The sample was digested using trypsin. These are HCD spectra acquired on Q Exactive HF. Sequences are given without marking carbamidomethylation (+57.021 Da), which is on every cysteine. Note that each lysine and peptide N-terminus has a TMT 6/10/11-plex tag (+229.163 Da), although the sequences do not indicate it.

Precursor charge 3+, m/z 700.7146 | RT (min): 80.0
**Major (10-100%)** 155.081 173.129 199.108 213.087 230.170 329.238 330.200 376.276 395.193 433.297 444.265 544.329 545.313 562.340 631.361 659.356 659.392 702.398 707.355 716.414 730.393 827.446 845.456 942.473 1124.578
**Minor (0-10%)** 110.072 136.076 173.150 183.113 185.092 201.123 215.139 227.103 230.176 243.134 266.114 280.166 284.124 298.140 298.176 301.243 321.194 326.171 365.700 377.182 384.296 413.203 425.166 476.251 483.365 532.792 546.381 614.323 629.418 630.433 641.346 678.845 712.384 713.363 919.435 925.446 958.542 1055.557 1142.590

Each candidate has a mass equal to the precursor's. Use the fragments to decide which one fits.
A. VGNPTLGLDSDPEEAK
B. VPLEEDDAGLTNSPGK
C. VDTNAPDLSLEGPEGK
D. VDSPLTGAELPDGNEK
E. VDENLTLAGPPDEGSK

Choice C (VDTNAPDLSLEGPEGK). How many b and y ions match? 2 for A, 3 for B, 17 for C, 3 for D and 3 for E.

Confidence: 0.99
Ion assignments:
  155.081 GP internal
  173.129 LS-CO internal
  183.113 LS-H2O internal
  185.092 PD-CO internal
  199.108 PE-CO internal
  201.123 LS internal
  213.087 PD internal
  215.139 LE-CO internal
  227.103 PE internal
  230.170 cleaved tag
  243.134 LE internal
  284.124 APD internal
  301.243 a1
  321.194 y4-H2O^2
  326.171 PDL internal
  329.238 b1
  330.200 y4^2
  376.276 y1
  413.203 PDLS internal
  433.297 y2
  444.265 b2
  544.329 y3-H2O
  545.313 b3
  562.340 y3
  631.361 a4
  641.346 b4-H2O
  659.356 b4
  659.392 y4
  702.398 a5
  712.384 b5-H2O
  713.363 b5-NH3
  716.414 y5
  730.393 b5
  827.446 b6
  845.456 y6
  925.446 b7-NH3
  942.473 b7
  958.542 y7
  1055.557 b8
  1124.578 b9-H2O
  1142.590 b9